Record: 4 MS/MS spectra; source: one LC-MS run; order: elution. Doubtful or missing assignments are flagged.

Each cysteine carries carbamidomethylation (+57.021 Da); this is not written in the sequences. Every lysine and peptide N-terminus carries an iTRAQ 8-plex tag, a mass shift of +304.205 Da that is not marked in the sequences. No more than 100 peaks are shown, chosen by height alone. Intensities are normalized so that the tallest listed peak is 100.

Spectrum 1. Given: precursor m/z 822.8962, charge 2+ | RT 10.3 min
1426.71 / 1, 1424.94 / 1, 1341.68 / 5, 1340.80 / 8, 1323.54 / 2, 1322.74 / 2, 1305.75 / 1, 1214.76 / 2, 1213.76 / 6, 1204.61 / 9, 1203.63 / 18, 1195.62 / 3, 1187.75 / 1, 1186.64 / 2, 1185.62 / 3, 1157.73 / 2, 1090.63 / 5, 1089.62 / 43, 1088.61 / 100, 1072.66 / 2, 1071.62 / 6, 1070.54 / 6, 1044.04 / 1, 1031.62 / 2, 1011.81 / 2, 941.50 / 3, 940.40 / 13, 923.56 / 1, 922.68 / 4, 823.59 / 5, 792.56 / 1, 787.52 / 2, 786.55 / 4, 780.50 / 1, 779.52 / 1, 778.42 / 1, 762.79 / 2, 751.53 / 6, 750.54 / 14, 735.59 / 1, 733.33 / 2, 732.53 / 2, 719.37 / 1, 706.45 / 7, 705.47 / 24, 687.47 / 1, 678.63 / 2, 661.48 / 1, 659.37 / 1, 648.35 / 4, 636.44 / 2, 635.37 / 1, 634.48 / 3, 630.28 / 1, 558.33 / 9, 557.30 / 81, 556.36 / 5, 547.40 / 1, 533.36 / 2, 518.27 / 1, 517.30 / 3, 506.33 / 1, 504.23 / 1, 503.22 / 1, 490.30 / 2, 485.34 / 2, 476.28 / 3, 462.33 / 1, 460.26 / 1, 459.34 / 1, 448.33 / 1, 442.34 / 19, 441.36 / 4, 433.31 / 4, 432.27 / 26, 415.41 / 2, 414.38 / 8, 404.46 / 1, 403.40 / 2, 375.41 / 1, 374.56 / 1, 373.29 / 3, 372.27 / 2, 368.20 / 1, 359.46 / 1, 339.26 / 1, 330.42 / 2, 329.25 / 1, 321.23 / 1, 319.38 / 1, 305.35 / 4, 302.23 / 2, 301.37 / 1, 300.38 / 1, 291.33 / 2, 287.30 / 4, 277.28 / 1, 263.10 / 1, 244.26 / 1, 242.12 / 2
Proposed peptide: HN[Deamidated]GPNDASDGTVR - 99%
Residues whose order the peaks leave open: P4-D6, S8-D9, G10-R13
Marked peaks:
* 432.27 = y4
* 433.31 = y4 iso1
* 442.34 = b1
* 557.30 = b2
* 558.33 = b2 iso1
* 634.48 = y6
* 635.37 = y6 iso1
* 705.47 = y7
* 706.45 = y7 iso1
* 940.40 = b6
* 941.50 = b6 iso1
* 1031.62 = y10
* 1070.54 = y11-H2O
* 1071.62 = y11-NH3
* 1072.66 = y11-NH3 iso1
* 1088.61 = y11
* 1089.62 = y11 iso1
* 1195.62 = b9-H2O
* 1203.63 = y12
* 1204.61 = y12 iso1
* 1213.76 = b9
* 1214.76 = b9 iso1

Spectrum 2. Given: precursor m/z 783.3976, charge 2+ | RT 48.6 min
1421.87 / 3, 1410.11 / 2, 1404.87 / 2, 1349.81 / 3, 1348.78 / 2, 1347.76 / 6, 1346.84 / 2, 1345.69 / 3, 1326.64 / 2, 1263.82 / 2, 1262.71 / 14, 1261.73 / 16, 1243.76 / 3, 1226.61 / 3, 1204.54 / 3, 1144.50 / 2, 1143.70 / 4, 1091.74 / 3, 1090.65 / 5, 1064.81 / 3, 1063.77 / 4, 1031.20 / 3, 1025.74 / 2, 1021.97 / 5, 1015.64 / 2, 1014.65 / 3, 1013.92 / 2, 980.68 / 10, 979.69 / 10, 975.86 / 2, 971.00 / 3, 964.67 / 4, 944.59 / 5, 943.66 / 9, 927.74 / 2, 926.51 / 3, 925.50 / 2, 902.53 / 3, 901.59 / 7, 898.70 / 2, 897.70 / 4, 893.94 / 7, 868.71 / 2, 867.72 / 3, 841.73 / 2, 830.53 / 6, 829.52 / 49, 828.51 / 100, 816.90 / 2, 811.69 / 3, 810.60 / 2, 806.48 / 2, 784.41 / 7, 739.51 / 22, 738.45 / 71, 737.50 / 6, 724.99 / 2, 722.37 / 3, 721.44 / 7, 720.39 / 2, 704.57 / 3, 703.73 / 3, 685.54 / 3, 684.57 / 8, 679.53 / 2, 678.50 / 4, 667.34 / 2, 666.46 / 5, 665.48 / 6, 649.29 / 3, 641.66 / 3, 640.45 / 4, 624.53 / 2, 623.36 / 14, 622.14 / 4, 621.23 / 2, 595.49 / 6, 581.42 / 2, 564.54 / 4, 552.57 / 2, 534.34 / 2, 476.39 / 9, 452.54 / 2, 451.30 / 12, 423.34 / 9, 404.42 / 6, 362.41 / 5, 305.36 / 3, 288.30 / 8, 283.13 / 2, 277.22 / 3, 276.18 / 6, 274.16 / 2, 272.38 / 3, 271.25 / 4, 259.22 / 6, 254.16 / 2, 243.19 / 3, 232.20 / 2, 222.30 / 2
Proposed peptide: GNFN[Deamidated]YIEFTR - 99%
Residues whose order the peaks leave open: T9-R10
Marked peaks:
* 259.22 = y2-NH3
* 276.18 = y2
* 362.41 = b1
* 423.34 = y3
* 476.39 = b2
* 534.34 = y4-H2O
* 595.49 = a3
* 623.36 = b3
* 624.53 = b3 iso1
* 665.48 = y5
* 721.44 = b4-NH3
* 722.37 = b4-NH3 iso1
* 738.45 = b4
* 739.51 = b4 iso1
* 810.60 = y6-H2O
* 828.51 = y6
* 829.52 = y6 iso1
* 901.59 = b5
* 902.53 = b5 iso1
* 925.50 = y7-H2O
* 926.51 = y7-NH3
* 943.66 = y7
* 944.59 = y7 iso1
* 1014.65 = b6
* 1015.64 = b6 iso1
* 1090.65 = y8
* 1091.74 = y8 iso1
* 1143.70 = b7
* 1144.50 = b7 iso1

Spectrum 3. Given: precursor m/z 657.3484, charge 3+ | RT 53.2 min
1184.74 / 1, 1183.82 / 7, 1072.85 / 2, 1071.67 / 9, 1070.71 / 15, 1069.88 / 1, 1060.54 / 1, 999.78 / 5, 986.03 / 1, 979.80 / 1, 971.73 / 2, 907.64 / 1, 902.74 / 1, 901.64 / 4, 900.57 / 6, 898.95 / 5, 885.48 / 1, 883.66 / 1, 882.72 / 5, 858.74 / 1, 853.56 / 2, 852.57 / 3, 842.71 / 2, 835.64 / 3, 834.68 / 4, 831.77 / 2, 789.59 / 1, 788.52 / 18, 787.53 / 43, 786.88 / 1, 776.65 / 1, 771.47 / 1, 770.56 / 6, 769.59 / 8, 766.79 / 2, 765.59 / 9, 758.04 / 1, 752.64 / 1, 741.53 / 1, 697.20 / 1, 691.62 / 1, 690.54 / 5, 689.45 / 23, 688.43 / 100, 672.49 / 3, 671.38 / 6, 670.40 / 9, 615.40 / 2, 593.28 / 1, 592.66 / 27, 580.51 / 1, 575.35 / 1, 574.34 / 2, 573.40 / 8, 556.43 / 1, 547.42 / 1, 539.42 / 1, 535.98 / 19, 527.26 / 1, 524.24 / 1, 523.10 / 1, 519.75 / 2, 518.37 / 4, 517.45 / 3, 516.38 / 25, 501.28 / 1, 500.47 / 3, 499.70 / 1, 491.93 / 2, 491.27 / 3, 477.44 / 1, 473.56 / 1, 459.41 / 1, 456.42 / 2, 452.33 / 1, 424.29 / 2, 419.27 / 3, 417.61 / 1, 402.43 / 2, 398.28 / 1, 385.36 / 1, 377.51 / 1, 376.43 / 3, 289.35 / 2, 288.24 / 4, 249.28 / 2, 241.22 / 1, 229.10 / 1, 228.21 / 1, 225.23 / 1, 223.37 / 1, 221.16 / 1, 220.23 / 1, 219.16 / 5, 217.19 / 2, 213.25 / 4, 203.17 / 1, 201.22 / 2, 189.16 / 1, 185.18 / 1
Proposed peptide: AM[Oxidation]ELSFALVN[Deamidated]GNNIR - 80%; alternatively AM[Oxidation]ELSFALVNGN[Deamidated]NIR - 15%
From protein: AP-1 complex subunit gamma (Ap1g1, A0A8I5Y697)
Marked peaks (first sequence):
* 288.24 = y2
* 376.43 = b1
* 377.51 = b1 iso1
* 516.38 = y4
* 517.45 = y4 iso1
* 535.98 = b7^2+
* 573.40 = y5
* 574.34 = y5 iso1
* 592.66 = b8^2+
* 670.40 = y6-H2O
* 688.43 = y6
* 689.45 = y6 iso1
* 765.59 = b4
* 766.79 = b4 iso1
* 787.53 = y7
* 788.52 = y7 iso1
* 852.57 = b5
* 900.57 = y8
* 901.64 = y8 iso1
* 1070.71 = b7
* 1071.67 = b7 iso1
* 1183.82 = b8
* 1184.74 = b8 iso1

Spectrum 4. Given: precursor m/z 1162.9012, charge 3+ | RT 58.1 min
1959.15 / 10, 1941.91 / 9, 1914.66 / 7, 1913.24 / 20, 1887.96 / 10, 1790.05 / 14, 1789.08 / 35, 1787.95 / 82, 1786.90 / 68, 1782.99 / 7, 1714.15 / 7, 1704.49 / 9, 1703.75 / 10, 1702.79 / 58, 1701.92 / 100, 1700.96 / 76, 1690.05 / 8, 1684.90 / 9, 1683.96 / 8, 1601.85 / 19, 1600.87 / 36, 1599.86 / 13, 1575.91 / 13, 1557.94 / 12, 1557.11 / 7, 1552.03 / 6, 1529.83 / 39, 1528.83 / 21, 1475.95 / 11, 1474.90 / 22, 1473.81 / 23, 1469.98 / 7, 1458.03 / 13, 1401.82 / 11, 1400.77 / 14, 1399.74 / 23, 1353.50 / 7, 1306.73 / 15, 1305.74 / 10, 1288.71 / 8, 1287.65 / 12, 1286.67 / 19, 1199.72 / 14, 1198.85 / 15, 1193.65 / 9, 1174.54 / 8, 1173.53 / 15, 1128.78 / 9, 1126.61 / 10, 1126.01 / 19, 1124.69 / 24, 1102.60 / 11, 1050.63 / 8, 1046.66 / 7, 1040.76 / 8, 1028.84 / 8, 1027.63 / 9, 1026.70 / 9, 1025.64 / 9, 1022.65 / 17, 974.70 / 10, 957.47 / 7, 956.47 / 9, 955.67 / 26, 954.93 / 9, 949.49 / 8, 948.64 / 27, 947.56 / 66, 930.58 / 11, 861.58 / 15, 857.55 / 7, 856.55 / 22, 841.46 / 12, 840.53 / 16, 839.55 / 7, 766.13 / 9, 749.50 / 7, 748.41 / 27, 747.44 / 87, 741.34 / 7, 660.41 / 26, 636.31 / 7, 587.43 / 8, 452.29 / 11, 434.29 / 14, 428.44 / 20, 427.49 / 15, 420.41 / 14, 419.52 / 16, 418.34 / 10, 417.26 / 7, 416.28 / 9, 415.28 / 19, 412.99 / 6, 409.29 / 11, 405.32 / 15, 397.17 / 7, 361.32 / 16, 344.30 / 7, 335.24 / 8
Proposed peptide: MGM[Dioxidation]EAVM[Oxidation]ALLEATPDTPACVVSLSGNQSVR - 60%; alternatively M[Dioxidation]GMEAVM[Oxidation]ALLEATPDTPACVVSLSGNQSVR - 25%
From protein: ATP-dependent 6-phosphofructokinase, liver type (Pfkl, P30835)
Marked peaks (first sequence):
* 344.30 = y3-NH3
* 361.32 = y3
* 587.43 = b8^2+
* 660.41 = y6
* 747.44 = y7
* 748.41 = y7 iso1
* 856.55 = b5
* 857.55 = b5 iso1
* 947.56 = y9
* 948.64 = y9 iso1
* 1046.66 = y10
* 1102.60 = b7
* 1173.53 = b8
* 1174.54 = b8 iso1
* 1286.67 = b9
* 1287.65 = b9 iso1
* 1305.74 = y12
* 1399.74 = b10
* 1400.77 = b10 iso1
* 1473.81 = y14
* 1474.90 = y14 iso1
* 1528.83 = b11
* 1599.86 = b12
* 1700.96 = b13
* 1701.92 = b13 iso1
* 1786.90 = y17
* 1787.95 = y17 iso1
* 1887.96 = y18
* 1959.15 = y19

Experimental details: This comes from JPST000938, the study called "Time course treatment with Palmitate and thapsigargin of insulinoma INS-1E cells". In terms of species, the sample is from Rattus rattus. Experimental condition: material: INS-1E insulinoma cells; strain: INS-1E. Enzyme: trypsin. Spectra from LTQ Orbitrap Velos, fragmentation method CID. Fragment tolerance: 0.5 m/z.